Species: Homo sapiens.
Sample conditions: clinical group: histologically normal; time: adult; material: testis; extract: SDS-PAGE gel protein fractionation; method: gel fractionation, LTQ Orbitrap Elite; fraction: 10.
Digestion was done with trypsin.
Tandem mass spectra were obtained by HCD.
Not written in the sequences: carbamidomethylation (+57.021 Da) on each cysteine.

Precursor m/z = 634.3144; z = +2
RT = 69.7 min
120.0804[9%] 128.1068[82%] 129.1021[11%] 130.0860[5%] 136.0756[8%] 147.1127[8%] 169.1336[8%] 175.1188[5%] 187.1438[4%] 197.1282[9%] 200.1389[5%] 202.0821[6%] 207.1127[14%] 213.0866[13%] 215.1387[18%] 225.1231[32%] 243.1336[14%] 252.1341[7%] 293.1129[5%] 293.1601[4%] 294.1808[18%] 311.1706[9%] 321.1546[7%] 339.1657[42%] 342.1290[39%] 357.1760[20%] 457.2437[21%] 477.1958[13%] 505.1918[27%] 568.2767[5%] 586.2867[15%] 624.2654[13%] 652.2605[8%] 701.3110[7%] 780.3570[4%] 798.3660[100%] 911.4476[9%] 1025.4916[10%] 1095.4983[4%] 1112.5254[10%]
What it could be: {"(+42.01)-ISNIPDEYFK": 0.99}
Mods: acetylation on the N-terminus
Formula: C59H86N12O19
Cleavages seen: 9 of 9
Protein's organism: Homo sapiens
Residues whose order the peaks leave open: none
Assignments: 798.3660 = y6 | 128.1068 = a1 | 339.1657 = b3-H2O | 342.1290 = PDE internal | 225.1231 = b2-H2O | 505.1918 = PDEY internal | 457.2437 = y3 | 357.1760 = b3 | 215.1387 = a2 | 294.1808 = y2 | 586.2867 = y4 | 243.1336 = b2 | 213.0866 = PD internal | 129.1021 = y1-H2O | 1025.4916 = y8 | 1112.5254 = y9 | 911.4476 = y7 | 120.0804 = imm(F) | 136.0756 = imm(Y) | 652.2605 = PDEYF internal | 147.1127 = y1 | 701.3110 = y5 | 202.0821 = SN internal | 130.0860 = y1-NH3 | 568.2767 = y4-H2O | 293.1129 = EY internal | 780.3570 = y6-H2O | 1095.4983 = y9-NH3